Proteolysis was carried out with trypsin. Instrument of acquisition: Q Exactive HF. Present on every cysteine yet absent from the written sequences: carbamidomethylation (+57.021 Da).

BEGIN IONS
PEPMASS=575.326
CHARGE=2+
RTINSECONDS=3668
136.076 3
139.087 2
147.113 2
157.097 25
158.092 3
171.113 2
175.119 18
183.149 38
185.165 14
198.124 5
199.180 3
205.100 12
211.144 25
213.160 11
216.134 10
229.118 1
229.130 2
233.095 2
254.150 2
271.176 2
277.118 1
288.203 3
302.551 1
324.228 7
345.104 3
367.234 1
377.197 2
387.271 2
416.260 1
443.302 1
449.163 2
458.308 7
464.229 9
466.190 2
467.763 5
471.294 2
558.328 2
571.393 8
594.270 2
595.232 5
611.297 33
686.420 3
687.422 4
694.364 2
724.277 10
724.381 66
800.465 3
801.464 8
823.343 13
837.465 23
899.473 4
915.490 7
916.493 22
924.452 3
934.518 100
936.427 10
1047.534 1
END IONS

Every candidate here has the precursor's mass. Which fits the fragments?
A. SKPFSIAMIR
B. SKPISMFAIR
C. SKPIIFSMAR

C (SKPIIFSMAR).

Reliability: 0.99
Fragment matches: 158.092 y_1-NH3, 175.119 y_1, 183.149 PI-CO internal, 198.124 b_2-H2O, 211.144 PI internal, 216.134 b_2, 229.130 y_2-NH3, 324.228 PII internal, 377.197 y_3, 464.229 y_4, 467.763 y_8^2, 471.294 PIIF internal, 558.328 PIIFS internal, 594.270 y_5-NH3, 611.297 y_5, 686.420 b_6, 724.381 y_6, 837.465 y_7, 934.518 y_8
Further peaks fit a co-eluting peptide: VLIVEECMR/2 at m/z 574.79, with 213.160 b_2, 466.190 y_3, 595.232 y_4, 724.277 y_5, 823.343 y_6, 936.427 y_7